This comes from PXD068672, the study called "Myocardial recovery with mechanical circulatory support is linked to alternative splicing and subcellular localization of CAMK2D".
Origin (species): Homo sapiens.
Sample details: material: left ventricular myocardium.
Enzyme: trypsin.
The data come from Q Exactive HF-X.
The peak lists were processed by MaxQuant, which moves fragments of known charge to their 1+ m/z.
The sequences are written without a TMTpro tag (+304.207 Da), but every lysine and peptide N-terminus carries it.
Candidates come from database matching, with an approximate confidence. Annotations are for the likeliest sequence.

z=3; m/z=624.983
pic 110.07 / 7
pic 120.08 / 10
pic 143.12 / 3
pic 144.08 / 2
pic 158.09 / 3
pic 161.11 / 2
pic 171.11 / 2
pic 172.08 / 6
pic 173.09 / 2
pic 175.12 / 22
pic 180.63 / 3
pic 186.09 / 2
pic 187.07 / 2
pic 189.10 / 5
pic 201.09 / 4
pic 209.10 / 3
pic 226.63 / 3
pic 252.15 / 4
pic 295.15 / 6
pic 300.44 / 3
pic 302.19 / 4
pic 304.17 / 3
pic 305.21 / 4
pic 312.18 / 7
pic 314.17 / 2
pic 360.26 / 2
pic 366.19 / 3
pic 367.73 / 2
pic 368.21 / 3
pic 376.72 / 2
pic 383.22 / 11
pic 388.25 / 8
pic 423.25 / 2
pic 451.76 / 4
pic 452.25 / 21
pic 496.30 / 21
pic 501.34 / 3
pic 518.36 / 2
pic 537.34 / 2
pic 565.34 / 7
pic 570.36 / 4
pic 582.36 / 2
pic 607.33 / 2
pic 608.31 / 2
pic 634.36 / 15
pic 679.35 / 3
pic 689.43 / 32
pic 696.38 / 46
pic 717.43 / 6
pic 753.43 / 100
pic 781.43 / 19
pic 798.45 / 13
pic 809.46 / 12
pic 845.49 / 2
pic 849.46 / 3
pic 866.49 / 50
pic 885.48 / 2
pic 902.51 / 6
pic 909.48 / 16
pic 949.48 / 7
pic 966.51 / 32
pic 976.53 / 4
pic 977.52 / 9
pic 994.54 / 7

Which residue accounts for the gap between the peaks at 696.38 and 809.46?
That is a gap of 113.08, so it matches leucine or isoleucine (L/I) (residue mass 113.08).

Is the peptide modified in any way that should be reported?
Yes. Reportable: oxidation on M1 and phosphorylation on S3.

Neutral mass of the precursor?
Neutral mass = 3 × (m/z − 1.00728) = 1871.927 Da.

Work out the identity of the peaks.
y1 at 175.12 | y2 at 312.18 | y3 at 383.22 | y4 at 496.30 | y6 at 696.38 | y7 at 809.46 | y8 at 866.49 | y9 at 994.54 | b1 at 452.25 | b2 at 565.34 | y1-NH3 at 158.09 | y2-NH3 at 295.15 | y3-NH3 at 366.19 | y5-H2O at 607.33 | y5-NH3 at 608.31 | y5-H2O²⁺ at 304.17 | y6-NH3 at 679.35 | y8-NH3 at 849.46 | y9-H2O at 976.53 | y9-NH3 at 977.52 | b2-CH4SO at 501.34 | b3-H3PO4 at 634.36 | b4-H3PO4 at 781.43 | b5-H3PO4 at 909.48 | b6-H3PO4 at 966.51 | a2 at 537.34 | GL-CO internal at 143.12 | GL internal at 171.11 | AE-CO internal at 173.09 | QG internal at 186.09 | AE internal at 201.09 | AH internal at 209.10 | LAE internal at 314.17 | imm H at 110.07 | imm F at 120.08 | whole tag at 305.21

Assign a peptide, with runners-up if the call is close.
M[Oxidation]LS[Phospho]FQGLAELAHR
Estimated confidence: 99%
Competing matches: none found

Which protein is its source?
UDP-N-acetylglucosamine--peptide N-acetylglucosaminyltransferase 110 kDa subunit (OGT, O15294), residues 18 to 30.

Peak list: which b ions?
b1 and b2.

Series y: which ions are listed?
y1, y2, y3, y4, y6, y7, y8 and y9.